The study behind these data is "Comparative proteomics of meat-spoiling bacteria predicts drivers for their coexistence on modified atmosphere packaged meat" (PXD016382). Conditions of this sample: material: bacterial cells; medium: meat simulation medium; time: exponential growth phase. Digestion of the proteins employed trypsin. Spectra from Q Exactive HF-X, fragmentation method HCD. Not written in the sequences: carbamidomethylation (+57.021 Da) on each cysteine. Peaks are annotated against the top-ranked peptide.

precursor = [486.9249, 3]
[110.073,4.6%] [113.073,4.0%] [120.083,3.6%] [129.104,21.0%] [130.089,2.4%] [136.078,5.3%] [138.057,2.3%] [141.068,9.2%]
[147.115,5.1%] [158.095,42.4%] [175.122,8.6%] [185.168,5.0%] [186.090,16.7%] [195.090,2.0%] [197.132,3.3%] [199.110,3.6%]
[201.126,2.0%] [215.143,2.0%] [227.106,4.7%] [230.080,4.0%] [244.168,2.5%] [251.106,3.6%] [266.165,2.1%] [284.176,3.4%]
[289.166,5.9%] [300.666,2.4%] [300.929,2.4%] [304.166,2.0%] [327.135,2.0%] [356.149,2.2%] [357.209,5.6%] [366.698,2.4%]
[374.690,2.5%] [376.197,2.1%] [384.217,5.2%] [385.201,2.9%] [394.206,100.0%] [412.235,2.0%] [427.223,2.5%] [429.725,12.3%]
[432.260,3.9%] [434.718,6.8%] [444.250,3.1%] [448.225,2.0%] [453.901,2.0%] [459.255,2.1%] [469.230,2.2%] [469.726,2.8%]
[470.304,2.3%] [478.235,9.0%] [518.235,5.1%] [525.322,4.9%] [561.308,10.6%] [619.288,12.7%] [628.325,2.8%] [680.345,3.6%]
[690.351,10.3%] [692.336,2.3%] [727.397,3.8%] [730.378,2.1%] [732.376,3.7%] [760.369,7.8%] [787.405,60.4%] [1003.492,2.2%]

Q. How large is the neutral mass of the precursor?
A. With 1.00728 as the proton mass, (m/z − 1.00728) × 3 = 1457.753 Da.

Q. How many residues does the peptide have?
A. Residue count: 13.

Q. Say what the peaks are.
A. 175.122: y1 +R; 289.166: y2 +N; 518.235: y4 +ND; 619.288: y5 +T; 732.376: y6 +I; 366.698: y6(2+); 1003.492: y9 +DGV; 680.345: y12(2+) +PMK; 453.901: y12(3+); 197.132: b2 +VP; 628.325: b6; 727.397: b7 +V; 158.095: y1-NH3; 251.106: y4-NH3(2+); 412.235: b8-NH3(2+)

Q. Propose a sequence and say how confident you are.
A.
1. VPMKDGVITNDNR (0.99)